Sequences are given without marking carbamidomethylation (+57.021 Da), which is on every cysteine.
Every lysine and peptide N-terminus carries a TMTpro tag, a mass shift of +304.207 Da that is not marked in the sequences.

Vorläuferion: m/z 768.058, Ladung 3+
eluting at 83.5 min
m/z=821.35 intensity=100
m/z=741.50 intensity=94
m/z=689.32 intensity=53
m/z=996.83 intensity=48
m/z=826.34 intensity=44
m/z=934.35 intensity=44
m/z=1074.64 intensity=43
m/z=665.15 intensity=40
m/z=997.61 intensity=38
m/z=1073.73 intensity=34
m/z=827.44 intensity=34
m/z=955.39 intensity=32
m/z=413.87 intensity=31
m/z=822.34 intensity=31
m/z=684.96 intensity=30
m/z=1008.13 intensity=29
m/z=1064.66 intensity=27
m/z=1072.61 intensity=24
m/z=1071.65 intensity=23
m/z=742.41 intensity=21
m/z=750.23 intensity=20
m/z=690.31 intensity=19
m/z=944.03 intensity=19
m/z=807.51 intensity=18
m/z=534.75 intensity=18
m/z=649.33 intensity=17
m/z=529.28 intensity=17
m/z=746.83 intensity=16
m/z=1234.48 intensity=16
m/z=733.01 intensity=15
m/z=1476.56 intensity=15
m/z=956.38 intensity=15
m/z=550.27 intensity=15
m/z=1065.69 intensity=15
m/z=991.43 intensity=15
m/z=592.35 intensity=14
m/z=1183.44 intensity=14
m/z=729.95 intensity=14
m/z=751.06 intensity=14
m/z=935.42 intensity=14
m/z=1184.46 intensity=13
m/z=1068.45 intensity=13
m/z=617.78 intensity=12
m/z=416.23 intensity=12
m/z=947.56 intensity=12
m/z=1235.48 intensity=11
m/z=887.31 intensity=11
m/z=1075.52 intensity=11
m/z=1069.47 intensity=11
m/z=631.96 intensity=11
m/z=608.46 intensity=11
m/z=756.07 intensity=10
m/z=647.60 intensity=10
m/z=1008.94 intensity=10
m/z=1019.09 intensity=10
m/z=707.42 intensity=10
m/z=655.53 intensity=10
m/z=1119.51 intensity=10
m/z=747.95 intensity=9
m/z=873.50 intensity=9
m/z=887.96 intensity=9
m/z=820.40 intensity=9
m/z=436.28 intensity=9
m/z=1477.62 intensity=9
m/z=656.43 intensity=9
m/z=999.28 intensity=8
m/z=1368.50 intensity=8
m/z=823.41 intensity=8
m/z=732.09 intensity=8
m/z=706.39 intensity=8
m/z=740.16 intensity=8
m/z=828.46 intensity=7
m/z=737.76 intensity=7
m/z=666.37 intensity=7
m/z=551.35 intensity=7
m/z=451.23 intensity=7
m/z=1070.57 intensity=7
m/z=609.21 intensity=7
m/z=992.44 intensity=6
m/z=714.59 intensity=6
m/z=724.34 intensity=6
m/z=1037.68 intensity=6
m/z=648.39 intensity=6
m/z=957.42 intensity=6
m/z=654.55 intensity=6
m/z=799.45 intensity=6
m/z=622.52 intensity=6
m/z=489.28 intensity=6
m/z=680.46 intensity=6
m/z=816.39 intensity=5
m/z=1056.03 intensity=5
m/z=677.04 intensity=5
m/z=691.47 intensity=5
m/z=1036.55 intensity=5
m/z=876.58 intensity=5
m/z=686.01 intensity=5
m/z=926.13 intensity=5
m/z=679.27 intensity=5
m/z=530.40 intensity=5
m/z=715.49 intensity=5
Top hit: MNVGDLGQDLEHCLQLR 99%
Elemental formula: C90[13C]7H161N27[15N]2O31S2
Calculated mass: 2301.1530 Da
Matched intensity: 53%
Source protein: Spectrin beta chain, non-erythrocytic 5 (SPTBN5, Q9NRC6)
Species: Homo sapiens
Order not fixed by the main ion series: none
Peak assignments:
ion	m/z
y6++	413.87
y3	416.23
b1	436.28
y4	529.28
y4 iso1	530.40
y8++	534.75
b2	550.27
y9++	592.35
b9++	617.78
b3	649.33
y11++	684.96
y5	689.32
y5 iso1	690.31
b4	706.39
b11-H2O++	729.95
y12++	741.50
b12++	807.51
b5	821.35
b5 iso1	822.34
y6	826.34
b13++	887.31
b6 or y16++	934.35
b14++	944.03
y7	955.39
y7 iso1	956.38
b7	991.43
b7 iso1	992.44
b15++	1008.13
b16++	1064.66
y8	1068.45
y8 iso1	1069.47
b8	1119.51
y9	1183.44
y9 iso1	1184.46
b9	1234.48
b9 iso1	1235.48
y11	1368.50

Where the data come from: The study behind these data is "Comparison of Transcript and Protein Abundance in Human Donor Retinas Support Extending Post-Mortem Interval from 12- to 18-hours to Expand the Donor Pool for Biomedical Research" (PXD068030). Sample organism: Homo sapiens. Sample details: material: retina (macular punch inferior to fovea); mixed in multiplex: post-mortem interval 12 h and 18 h, 7 donors; fraction: high pH fraction 25% acetonitrile. Enzyme: trypsin. The instrument was Orbitrap Eclipse, and the fragmentation method was CID. Low-resolution MS/MS; allow 0.5 m/z on fragment masses.